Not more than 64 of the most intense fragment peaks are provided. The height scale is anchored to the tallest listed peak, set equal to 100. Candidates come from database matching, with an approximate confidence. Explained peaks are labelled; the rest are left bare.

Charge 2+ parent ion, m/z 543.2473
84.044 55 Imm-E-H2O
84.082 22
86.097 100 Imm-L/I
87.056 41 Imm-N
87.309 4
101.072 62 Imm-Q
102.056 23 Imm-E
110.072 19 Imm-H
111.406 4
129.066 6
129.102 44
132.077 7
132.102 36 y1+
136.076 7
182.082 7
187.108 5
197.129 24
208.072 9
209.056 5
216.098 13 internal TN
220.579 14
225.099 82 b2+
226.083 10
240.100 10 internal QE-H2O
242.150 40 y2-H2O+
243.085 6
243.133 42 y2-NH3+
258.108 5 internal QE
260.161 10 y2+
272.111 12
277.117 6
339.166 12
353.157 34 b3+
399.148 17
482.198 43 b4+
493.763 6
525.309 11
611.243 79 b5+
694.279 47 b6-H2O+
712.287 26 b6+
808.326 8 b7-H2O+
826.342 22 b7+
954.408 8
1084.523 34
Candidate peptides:
1. SHQEETNQL (very strong)
Calculated mass: 1084.4785 Da; Bond coverage: 7 of 8; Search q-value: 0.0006; Precursor neutral mass: 1084.480 Da; Order not fixed by the main ion series: S1-H2

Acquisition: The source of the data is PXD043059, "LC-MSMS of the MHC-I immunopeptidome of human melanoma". Sampled organism(s): Homo sapiens. Tissue or cell lysis in CHAPS buffer, MHC I immunoprecipitation with W6/32 antibody beads, acid elution, C18 stage-tip peptide isolation; nanoLC-MS/MS on Orbitrap (Q Exactive HF / HF-X), positive mode, data-dependent acquisition. Sample conditions: extract: MHC class I immunoprecipitated peptides. Protease digestion: not performed.